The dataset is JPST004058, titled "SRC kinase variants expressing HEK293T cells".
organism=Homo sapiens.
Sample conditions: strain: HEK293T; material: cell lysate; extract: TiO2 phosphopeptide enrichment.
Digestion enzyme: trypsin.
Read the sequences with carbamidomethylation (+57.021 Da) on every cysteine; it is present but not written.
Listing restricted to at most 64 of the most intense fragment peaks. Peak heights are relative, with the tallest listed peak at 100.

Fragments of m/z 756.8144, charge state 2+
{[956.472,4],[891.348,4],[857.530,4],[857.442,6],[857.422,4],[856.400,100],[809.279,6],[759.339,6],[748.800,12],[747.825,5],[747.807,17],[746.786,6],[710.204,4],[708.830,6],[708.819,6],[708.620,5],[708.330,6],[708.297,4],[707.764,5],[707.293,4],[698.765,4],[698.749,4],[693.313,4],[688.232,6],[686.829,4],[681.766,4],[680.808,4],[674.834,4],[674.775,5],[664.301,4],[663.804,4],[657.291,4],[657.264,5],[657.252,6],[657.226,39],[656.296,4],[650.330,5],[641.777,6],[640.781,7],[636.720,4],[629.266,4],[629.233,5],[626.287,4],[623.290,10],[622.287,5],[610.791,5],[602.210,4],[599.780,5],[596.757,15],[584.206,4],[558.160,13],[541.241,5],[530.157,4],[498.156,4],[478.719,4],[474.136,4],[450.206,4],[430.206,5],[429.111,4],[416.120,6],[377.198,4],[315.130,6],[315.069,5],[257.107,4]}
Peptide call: Y(+79.97)AENVPHNMTEK
How sure: very high, 99%
Not ruled out: none close
Modifications: phosphorylation on Y1
Molecular formula: C61H94N17O24PS
Explained intensity: 46%
Bonds covered: 6 of 11
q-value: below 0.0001
Protein match: General transcription factor IIH subunit 1 (GTF2H1, P32780)
Location: 207-218
Order not shown by the fragments: Y1-A2, E3-N4, N8-M9, T10-K12
Peak identities:
- 377.198: y3
- 622.287: y5
- 759.339: y6
- 856.400: y7
- 599.780: y10(2+)
- 315.069: b2
- 558.160: b4
- 657.226: b5
- 891.348: b7
- 626.287: y11-H2O(2+)
- 416.120: a3
- 629.233: a5
- 747.807: prec-H2O(2+)
- 315.130: AEN internal